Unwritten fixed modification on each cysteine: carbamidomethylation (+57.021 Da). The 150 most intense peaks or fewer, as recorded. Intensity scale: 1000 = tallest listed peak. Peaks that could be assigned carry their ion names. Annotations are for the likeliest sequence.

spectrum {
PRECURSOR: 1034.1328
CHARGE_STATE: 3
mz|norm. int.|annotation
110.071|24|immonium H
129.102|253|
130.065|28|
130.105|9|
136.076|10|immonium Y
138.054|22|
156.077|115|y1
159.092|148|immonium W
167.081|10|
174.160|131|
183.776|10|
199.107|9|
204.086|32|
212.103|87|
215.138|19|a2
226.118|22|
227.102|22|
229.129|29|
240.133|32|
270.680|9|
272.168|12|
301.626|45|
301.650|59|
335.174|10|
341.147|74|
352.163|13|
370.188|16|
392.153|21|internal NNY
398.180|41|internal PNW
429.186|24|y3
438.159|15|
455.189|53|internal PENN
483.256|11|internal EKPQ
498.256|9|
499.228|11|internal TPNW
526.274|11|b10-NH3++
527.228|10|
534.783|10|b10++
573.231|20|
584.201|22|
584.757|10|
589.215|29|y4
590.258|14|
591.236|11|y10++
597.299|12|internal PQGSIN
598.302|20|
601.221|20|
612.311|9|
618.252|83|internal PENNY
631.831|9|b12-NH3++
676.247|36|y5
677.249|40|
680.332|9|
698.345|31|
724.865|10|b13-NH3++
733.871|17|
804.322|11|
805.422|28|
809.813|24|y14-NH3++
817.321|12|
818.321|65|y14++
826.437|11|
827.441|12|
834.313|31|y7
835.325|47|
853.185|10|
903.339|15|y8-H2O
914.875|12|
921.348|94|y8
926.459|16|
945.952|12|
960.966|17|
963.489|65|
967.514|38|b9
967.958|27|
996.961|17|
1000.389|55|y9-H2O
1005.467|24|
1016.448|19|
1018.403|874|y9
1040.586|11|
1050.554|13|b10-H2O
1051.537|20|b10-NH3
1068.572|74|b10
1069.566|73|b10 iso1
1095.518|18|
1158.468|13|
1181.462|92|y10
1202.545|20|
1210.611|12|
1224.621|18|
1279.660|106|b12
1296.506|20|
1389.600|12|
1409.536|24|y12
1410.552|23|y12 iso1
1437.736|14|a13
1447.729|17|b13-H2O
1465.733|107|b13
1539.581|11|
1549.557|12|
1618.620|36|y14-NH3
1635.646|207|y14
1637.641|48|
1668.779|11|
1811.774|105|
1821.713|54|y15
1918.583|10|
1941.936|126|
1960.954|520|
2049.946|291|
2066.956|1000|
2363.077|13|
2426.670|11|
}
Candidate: LEKPQGSINTPNWPENNYPSGTSCSWH 0.99
Chemical formula: C135H194N38O45S | Calculated mass: 3099.3781 Da | Precursor error: -0.5 ppm | Explained intensity: 42% | Bonds covered: 13 of 26 | Source protein: MGC84811 protein (pcolce.L, Q66IT1) | Protein positions: 159-185

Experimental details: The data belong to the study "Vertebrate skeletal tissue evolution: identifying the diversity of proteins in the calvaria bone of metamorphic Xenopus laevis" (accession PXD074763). In terms of species, the sample is from Xenopus laevis. Sample details: material: calvaria bone (frontoparietal); time: stage NF60 (metamorphic tadpole). Proteolytic enzyme: trypsin. The instrument in this experiment was Q Exactive HF-X. Processing: isotope clusters collapsed and converted to charge 1; other peaks left as measured.